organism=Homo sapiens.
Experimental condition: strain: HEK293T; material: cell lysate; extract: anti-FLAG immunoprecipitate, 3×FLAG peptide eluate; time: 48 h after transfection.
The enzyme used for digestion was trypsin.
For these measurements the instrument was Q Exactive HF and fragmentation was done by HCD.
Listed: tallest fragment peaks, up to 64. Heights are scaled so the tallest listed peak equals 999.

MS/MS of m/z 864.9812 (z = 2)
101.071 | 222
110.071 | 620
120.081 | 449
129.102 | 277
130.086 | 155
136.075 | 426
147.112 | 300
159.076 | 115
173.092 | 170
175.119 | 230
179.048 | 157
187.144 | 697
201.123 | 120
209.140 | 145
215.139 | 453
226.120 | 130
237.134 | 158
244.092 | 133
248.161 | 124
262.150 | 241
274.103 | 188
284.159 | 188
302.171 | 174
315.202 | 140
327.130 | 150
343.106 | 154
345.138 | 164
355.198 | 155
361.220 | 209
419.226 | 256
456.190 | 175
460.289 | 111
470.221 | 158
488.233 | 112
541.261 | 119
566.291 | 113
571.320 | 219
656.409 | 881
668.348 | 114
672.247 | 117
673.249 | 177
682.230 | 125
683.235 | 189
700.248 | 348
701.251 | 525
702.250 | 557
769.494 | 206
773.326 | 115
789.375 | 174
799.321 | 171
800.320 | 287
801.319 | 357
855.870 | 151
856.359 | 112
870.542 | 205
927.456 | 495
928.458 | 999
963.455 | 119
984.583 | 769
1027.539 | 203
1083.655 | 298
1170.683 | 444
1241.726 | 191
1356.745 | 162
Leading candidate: TLSADASVNTLPVVVSR (prob. 0.99)
Modifications: none | Theoretical neutral mass: 1727.9418 Da | Error: +3.5 ppm | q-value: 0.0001 | Protein match: La-related protein 4B (LARP4B, Q92615) | Residues: 566-582 | Organism: Homo sapiens | Observed mass: 1727.948 Da | Residues the ladder does not order: T1-L2, P12-V13
Fragment annotation:
175.119,y1
187.144,a2
215.139,b2
262.150,y2
274.103,SAD internal
284.159,b3-H2O
302.171,b3
345.138,SADA internal
355.198,b4-H2O
361.220,y3
460.289,y4
470.221,b5-H2O
488.233,b5
541.261,b6-H2O
656.409,y6
769.494,y7
870.542,y8
984.583,y9
1083.655,y10
1170.683,y11
1241.726,y12
1356.745,y13